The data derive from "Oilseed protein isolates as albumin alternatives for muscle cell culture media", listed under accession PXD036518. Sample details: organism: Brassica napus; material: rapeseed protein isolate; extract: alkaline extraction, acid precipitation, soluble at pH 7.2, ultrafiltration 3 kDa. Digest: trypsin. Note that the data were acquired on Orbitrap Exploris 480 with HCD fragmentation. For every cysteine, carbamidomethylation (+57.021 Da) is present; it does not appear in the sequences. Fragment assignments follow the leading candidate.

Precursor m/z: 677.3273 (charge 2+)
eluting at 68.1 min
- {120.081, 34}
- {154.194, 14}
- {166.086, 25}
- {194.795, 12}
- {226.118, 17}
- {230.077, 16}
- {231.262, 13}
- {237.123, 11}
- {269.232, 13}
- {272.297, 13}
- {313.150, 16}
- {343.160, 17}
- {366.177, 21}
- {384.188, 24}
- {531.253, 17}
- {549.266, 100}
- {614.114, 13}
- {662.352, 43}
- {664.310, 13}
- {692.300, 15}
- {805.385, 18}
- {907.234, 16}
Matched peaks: imm. F = 120.081; y1 = 166.086; internal PAG = 226.118; b3 = 230.077; y2 = 237.123; internal PAGS = 313.150; b4 = 343.160; internal PAGSA = 384.188; y6-H2O = 531.253; y6 = 549.266; y7 = 662.352; a6 = 664.310; b6 = 692.300; b7 = 805.385
Interpretation: GGDIYWIPAGSAF (prob. 0.99)
Mass error: -0.0 ppm
Neutral mass: 1352.640 Da
Stretches of unproven order: G1-D3, Y5-W6, P8-S11